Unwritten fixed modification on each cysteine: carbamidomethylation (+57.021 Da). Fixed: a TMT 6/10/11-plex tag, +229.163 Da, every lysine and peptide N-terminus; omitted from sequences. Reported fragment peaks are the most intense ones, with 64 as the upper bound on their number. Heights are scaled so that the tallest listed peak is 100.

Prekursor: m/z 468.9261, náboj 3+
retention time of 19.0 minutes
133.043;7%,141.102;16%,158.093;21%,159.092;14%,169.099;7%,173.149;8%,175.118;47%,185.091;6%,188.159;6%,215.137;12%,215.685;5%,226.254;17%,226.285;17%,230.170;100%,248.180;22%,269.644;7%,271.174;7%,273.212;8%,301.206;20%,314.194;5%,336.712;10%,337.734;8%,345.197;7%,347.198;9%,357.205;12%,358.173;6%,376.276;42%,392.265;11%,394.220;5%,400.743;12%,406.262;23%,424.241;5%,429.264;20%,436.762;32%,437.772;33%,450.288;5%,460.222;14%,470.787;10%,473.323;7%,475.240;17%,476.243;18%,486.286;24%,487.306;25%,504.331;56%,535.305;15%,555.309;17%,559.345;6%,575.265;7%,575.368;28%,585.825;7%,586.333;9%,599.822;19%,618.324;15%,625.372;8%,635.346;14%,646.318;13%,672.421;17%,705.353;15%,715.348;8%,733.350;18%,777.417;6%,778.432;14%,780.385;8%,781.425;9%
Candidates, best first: {"AQGCSPAQK": "99%"}
Modifications: only the fixed ones; Elemental formula: C53[13C]8H103N15[15N]2O18S; Calculated mass: 1403.7597 Da; Error: -2.3 ppm; Explained intensity: 41%; Cleavages seen: 8 of 8; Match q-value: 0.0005; Protein: tRNA wybutosine-synthesizing protein 2 homolog (TRMT12, Q53H54); Organism: Homo sapiens; Order taken from the database: none
Ions assigned:
133.043;7% [immonium C(cam)],141.102;16% [none],158.093;21% [none],159.092;14% [none],169.099;7% [none],173.149;8% [none],175.118;47% [none],185.091;6% [none],188.159;6% [none],215.137;12% [none],215.685;5% [none],226.254;17% [none],226.285;17% [none],230.170;100% [cleaved tag],248.180;22% [none],269.644;7% [none],271.174;7% [none],273.212;8% [a(1)],301.206;20% [b(1)],314.194;5% [none],336.712;10% [y(4)++],337.734;8% [none],345.197;7% [none],347.198;9% [none],357.205;12% [none],358.173;6% [none],376.276;42% [y(1)],392.265;11% [none],394.220;5% [none],400.743;12% [none],406.262;23% [none],424.241;5% [none],429.264;20% [b(2)],436.762;32% [none],437.772;33% [none],450.288;5% [none],460.222;14% [none],470.787;10% [none],473.323;7% [none],475.240;17% [none],476.243;18% [none],486.286;24% [b(3)],487.306;25% [y(2)-NH3],504.331;56% [y(2)],535.305;15% [none],555.309;17% [none],559.345;6% [none],575.265;7% [none],575.368;28% [y(3)],585.825;7% [none],586.333;9% [none],599.822;19% [none],618.324;15% [a(4)],625.372;8% [none],635.346;14% [none],646.318;13% [b(4)],672.421;17% [y(4)],705.353;15% [a(5)],715.348;8% [none],733.350;18% [b(5)],777.417;6% [none],778.432;14% [none],780.385;8% [none],781.425;9% [none]

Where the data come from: The sample is from Homo sapiens. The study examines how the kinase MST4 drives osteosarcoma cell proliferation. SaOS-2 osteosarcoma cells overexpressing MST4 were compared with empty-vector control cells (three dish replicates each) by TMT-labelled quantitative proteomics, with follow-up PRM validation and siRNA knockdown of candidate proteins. Proteins were proteolysed with trypsin. Instrument and fragmentation method: Orbitrap Fusion, HCD.